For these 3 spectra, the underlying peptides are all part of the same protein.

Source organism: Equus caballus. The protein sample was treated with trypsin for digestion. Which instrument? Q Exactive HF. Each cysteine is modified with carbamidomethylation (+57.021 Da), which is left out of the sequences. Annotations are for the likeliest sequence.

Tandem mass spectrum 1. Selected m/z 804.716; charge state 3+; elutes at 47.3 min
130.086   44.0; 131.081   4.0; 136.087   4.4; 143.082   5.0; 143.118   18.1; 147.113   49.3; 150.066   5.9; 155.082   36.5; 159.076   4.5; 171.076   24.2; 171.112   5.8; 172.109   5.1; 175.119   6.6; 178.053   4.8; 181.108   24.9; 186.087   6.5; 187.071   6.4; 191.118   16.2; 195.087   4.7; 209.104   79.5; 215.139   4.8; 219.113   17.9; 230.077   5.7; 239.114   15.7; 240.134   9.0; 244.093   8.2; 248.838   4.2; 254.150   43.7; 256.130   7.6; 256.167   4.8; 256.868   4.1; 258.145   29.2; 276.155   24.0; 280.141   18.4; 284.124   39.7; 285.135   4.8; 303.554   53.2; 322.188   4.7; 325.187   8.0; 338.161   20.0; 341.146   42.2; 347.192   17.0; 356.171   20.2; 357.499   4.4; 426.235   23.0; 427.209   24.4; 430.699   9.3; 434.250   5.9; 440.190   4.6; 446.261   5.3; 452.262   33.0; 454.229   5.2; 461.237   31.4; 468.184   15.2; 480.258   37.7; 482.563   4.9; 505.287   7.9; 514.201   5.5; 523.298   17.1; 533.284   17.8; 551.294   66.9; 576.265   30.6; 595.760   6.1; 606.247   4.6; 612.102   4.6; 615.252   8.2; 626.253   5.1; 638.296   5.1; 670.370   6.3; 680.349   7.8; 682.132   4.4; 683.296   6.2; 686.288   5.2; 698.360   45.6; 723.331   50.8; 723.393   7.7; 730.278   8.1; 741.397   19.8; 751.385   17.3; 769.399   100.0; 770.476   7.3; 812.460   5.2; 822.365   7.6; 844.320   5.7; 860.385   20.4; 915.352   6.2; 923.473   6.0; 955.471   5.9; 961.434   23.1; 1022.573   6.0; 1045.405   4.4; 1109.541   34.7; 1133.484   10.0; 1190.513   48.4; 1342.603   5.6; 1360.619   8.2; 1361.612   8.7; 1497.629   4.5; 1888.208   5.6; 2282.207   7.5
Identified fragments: 147.113 y1, 276.155 y2, 347.192 y3, 461.237 y4, 576.265 y5, 723.331 y6, 860.385 y7, 430.699 y7²⁺, 961.434 y8, 1133.484 y10, 1190.513 y11, 595.760 y11²⁺, 1360.619 y13, 822.365 y16²⁺, 159.076 b2, 480.258 b5, 551.294 b6, 698.360 b7, 769.399 b8, 923.473 b10, 1109.541 b12, 130.086 y1-NH3, 258.145 y2-H2O, 1342.603 y13-H2O, 254.150 b3-H2O, 325.187 b4-H2O, 533.284 b6-H2O, 680.349 b7-H2O, 751.385 b8-H2O, 131.081 a2, 452.262 a5, 523.298 a6, 670.370 a7, 143.118 int GL-CO, 155.082 int PG, 171.112 int GL, 181.108 int AH-CO, 186.087 int NA, 187.071 int GE, 191.118 int AF-CO, 209.104 int AH, 215.139 int TL, 219.113 int AF, 230.077 int DN, 239.114 int TH, 244.093 int GEG, 280.141 int AHA, 284.124 int PGE, 285.135 int HF, 322.188 int LAH, 341.146 int PGEG, 356.171 int HAF, 427.209 int AHAF, 454.229 int PGEGL, 514.201 int HFDN, 1361.612 y13+i
Sequences that fit: {"GTLAHAFAPGEGLGGDTHFDNAEK": "99%"}

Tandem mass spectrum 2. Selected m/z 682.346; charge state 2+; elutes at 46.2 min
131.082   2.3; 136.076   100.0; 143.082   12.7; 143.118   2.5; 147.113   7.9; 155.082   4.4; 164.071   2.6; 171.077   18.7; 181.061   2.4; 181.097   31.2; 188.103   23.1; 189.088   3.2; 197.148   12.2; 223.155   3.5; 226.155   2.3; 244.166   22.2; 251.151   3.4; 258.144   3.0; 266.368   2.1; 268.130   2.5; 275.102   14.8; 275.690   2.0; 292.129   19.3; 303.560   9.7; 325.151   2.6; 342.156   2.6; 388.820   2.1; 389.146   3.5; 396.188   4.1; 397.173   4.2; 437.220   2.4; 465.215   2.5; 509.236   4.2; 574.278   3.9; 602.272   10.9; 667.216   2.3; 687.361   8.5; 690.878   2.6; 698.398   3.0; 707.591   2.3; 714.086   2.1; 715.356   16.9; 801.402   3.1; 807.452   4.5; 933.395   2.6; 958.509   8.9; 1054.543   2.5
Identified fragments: 147.113 y1, 244.166 y2, 698.398 y6, 958.509 y8, 292.129 b2, 226.155 y2-H2O, 275.102 b2-NH3, 389.146 b3-NH3, 223.155 int HL-CO, 251.151 int HL, 342.156 int GFH, 465.215 int PYGF, 602.272 int PYGFH, 715.356 int PYGFHL, 136.076 immonium Y
Sequences that fit: {"YQNPYGFHLPK": "99%"}

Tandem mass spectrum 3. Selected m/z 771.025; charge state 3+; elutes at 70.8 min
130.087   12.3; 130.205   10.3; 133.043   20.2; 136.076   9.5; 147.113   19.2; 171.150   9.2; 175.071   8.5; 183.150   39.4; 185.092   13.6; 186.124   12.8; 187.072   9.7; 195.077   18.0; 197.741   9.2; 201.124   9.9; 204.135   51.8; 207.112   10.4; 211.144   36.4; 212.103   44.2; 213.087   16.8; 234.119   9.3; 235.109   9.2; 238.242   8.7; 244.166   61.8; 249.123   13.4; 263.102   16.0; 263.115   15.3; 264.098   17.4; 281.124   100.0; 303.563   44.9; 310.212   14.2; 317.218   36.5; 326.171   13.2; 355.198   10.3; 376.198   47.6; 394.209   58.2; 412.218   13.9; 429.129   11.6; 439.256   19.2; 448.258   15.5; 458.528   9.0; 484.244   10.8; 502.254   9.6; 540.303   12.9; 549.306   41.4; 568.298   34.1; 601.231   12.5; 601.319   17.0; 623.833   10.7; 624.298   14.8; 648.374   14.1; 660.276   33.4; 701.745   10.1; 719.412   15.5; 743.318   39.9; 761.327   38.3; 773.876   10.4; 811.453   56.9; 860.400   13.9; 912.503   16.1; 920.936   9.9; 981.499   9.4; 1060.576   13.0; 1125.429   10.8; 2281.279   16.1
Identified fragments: 147.113 y1, 204.135 y2, 317.218 y3, 448.258 y4, 549.306 y5, 648.374 y6, 719.412 y7, 981.499 y9, 212.103 b2, 412.218 b4, 624.298 b6, 130.087 y1-NH3, 186.124 y2-H2O, 195.077 b2-NH3, 281.124 b3-H2O, 394.209 b4-H2O, 326.171 int IPD, 439.256 int IPDL, 601.231 int PDLCD, 133.043 immonium C(cam)
Sequences that fit: {"NPSIPDLCDSGSSFDAVTMLGK": "99%"}

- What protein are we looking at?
  Matrix metallopeptidase 20 (MMP20, F7BFH0).

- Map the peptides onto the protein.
  GTLAHAFAPGEGLGGDTHFDNAEK (187-210), YQNPYGFHLPK (250-260), NPSIPDLCDSGSSFDAVTMLGK (289-310).

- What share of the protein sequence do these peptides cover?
  57 of 483 amino acid residues (12%).